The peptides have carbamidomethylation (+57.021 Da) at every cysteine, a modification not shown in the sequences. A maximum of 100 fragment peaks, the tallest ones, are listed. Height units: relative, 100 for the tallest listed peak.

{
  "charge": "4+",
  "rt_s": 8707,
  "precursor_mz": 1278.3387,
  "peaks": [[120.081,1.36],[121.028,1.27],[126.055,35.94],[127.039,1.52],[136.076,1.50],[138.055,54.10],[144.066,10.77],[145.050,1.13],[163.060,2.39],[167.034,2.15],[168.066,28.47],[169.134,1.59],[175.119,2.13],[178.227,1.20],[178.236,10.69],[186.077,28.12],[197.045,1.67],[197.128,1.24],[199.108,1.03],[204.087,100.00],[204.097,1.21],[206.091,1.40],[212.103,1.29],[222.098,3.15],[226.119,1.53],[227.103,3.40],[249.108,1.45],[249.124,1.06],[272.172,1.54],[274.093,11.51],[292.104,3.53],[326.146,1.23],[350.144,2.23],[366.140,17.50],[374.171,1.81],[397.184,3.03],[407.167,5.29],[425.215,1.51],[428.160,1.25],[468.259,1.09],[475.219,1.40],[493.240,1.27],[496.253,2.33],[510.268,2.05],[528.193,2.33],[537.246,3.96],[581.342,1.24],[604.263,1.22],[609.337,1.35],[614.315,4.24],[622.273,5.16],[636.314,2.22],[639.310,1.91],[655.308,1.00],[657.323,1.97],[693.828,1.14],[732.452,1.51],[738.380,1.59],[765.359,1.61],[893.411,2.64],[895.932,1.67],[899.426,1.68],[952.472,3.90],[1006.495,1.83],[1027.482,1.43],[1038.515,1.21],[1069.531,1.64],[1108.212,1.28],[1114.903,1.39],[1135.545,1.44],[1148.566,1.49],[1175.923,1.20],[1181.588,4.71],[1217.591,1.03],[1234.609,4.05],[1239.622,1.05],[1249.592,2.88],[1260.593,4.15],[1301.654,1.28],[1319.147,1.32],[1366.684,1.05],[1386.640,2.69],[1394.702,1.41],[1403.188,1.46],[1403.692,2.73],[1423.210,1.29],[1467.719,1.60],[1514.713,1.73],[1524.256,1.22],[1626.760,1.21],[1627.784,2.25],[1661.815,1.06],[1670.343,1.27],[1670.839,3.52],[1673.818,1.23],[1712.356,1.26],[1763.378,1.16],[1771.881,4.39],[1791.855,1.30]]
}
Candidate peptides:
#1 VPNNALEGLENLTALYLQHNEIQEVGSSMR carrying about 1769 Da of N-glycan of unsettled composition, taking the precursor as the M+2 isotope peak | high, 90%
Annotated peaks:
- imm(Y), 136.076
- ox HexNAc fragment, 138.055
- ox HexNAc fragment, 144.066
- ox HexNAc-2H2O, 168.066
- a2, 169.134
- y1, 175.119
- ox HexNAc-H2O, 186.077
- b2, 197.128
- ox HexNAc, 204.087
- internal-PN, 212.103
- internal-PNN, 326.146
- ox HexHexNAc, 366.140
- internal-PNNA, 397.184
- b4, 425.215
- a5, 468.259
- b5, 496.253
- internal-PNNAL, 510.268
- ox Hex2HexNAc, 528.193
- y5, 537.246
- a6, 581.342
- b6, 609.337
- y6, 636.314
- internal-PNNALE, 639.310
- y12 2+, 693.828
- b7, 738.380
- y7, 765.359
- y8, 893.411
- y15 2+, 895.932
- y16 2+, 952.472
- y9, 1006.495
- y18 2+, 1038.515
- y10, 1135.545
- Y1 3+, 1181.588
- y11, 1249.592
- y23 2+, 1301.654
- y12, 1386.640
- y13, 1514.713
- y14, 1627.784
- Y0 2+, 1670.343
- Y0 2+ isotope, 1670.839
- Y1 2+, 1771.881

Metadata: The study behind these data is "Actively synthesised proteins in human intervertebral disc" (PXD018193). Taxonomy: Homo sapiens. The study examines newly synthesised proteins in human intervertebral disc tissue to compare young (scoliosis surgery) and aged degenerated discs. Nucleus pulposus and annulus fibrosus explants were cultured ex vivo with heavy arginine and lysine so that only newly made proteins carry the label. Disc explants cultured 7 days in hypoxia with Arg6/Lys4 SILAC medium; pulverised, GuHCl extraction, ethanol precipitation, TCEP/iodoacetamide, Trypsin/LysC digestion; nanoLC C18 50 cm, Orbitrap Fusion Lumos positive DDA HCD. Digested with trypsin. Instrument: Orbitrap Fusion Lumos (fragmentation by HCD).